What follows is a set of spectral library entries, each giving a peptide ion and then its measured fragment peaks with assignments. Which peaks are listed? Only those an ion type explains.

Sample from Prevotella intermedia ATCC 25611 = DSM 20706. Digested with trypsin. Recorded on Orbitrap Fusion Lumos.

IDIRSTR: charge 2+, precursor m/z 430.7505
316.696:100.00 <y5++>
86.096:11.29 <L/I immonium>
730.383:6.30 <y6-NH3>
175.119:5.54 <y1>
363.198:3.87 <y3>
615.357:3.06 <y5-NH3>
308.182:3.00 <y5-NH3++>
374.209:2.18 <y6++>
502.273:2.13 <y4-NH3>
422.238:2.03 <p-NH3++>
229.118:1.84 <b2>
201.123:1.68 <a2>
112.087:1.59 <R-NH3 immonium>
307.690:1.20 <y5-H2O++>
458.272:1.17 <int. IRST>
Confidence: 0.98

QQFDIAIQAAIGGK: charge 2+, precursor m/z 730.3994
828.493:100.00 <y9>
240.098:75.59 <b2-NH3>
721.393:73.34 <p-H2O++>
502.193:71.34 <b4-NH3>
261.156:64.99 <y3>
757.456:47.39 <y8>
1203.672:47.31 <y12>
644.373:42.04 <y7>
374.240:38.33 <y4>
120.080:35.55 <F immonium>
1056.604:34.77 <y11>
129.102:30.57 <y1-H2O>
501.210:30.05 <b4-H2O>
516.314:28.69 <y6>
941.579:26.05 <y10>
239.114:24.96 <b2-H2O>
257.124:24.63 <b2>
445.277:23.84 <y5>
685.331:21.75 <b6-H2O>
263.103:18.57 <int. FD>
387.167:18.53 <b3-NH3>
147.113:18.41 <y1>
1068.549:17.58 <b10-H2O>
101.071:15.39 <a1>
615.277:15.23 <b5-NH3>
204.134:14.25 <y2>
627.347:14.20 <y7-NH3>
384.223:12.30 <int. AIQA>
686.320:11.63 <b6-NH3>
242.150:10.09 <int. IQ>
798.415:9.23 <b7-H2O>
313.187:9.21 <int. AIQ>
386.182:8.83 <b3-H2O>
997.518:8.51 <b9-H2O>
614.293:8.34 <b5-H2O>
235.107:8.29 <int. FD-CO>
926.474:8.26 <b8-H2O>
376.186:8.03 <int. FDI>
447.223:7.72 <int. FDIA>
Confidence: 0.99